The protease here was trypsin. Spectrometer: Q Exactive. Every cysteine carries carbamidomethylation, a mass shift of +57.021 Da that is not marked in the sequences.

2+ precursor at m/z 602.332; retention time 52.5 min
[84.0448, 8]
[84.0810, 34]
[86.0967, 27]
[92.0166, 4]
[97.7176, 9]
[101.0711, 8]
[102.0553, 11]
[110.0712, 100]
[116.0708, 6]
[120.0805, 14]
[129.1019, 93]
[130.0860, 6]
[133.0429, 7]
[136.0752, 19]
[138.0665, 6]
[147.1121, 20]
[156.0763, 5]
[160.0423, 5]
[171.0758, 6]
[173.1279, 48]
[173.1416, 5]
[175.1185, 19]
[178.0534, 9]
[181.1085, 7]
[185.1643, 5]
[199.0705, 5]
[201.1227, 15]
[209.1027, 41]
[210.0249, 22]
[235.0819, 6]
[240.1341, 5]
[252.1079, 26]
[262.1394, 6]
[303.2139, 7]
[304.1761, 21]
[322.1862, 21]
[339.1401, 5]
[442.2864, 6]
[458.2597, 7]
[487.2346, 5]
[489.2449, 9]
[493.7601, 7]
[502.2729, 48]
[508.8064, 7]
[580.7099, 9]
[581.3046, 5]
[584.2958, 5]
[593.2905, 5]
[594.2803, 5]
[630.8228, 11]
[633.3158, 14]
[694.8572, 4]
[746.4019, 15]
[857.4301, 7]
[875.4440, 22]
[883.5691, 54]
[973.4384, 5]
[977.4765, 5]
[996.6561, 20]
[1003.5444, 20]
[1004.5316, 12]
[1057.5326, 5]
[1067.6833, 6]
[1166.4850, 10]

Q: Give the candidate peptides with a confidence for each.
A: TVKELGNSLDK
Chance of being right: 0.99

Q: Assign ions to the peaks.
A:
m/z 147.1121: y1 +K
m/z 262.1394: y2 +D
m/z 633.3158: y6
m/z 746.4019: y7 +L
m/z 875.4440: y8 +E
m/z 1003.5444: y9 +K
m/z 502.2729: y9++
m/z 201.1227: b2 +TV
m/z 458.2597: b4 +KE
m/z 129.1019: y1-H2O
m/z 130.0860: y1-NH3
m/z 857.4301: y8-H2O
m/z 493.7601: y9-NH3++
m/z 173.1279: a2
m/z 84.0448: imm. E-H2O
m/z 84.0810: imm. K-NH3
m/z 86.0967: imm. L/I
m/z 102.0553: imm. E
Probably co-isolated: HAIPIIKEKR/2 at m/z 602.88, with y1 175.1185, b2 209.1027, y2 303.2139, b3 322.1862, y7 883.5691, y8 996.6561, y9 1067.6833